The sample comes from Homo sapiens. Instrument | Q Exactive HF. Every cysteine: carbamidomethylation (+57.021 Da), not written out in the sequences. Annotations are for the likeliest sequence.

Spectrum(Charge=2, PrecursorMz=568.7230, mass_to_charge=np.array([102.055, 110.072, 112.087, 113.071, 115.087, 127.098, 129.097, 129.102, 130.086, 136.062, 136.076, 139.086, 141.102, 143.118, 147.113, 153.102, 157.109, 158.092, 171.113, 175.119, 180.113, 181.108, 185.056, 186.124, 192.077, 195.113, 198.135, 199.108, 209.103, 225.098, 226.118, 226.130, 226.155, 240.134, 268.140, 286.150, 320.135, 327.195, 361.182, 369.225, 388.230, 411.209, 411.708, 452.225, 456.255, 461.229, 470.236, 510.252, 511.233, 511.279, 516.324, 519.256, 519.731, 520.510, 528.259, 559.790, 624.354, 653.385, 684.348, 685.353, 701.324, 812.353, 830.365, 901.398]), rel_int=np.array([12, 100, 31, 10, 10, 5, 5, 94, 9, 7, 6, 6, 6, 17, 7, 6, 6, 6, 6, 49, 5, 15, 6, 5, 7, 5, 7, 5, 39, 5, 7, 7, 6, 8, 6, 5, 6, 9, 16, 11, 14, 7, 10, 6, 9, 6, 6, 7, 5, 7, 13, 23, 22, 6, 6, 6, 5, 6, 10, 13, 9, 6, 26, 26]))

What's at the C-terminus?
That is arginine (R).

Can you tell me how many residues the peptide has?
Its length is 10 residues.

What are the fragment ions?
175.12 = y1; 361.18 = y3; 209.10 = b2; 157.11 = y1-18; 158.09 = y1-17; 286.15 = y2-18; 701.32 = y7-98; 830.37 = y8-98; 901.40 = y9-98; 320.14 = b3-18; 181.11 = a2; 519.73 = p-98(2+); 102.06 = immonium E; 110.07 = immonium H; 112.09 = immonium R-17

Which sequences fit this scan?
HAES(ph)VGDGER
Est. probability: 99%

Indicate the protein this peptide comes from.
Alpha-2-macroglobulin receptor-associated protein (LRPAP1, P30533), residues 307 to 316.

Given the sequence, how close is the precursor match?
Since the calculated m/z is 568.7220, the error works out to +1.7 ppm.

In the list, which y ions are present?
y1 and y3.

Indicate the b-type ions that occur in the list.
b2.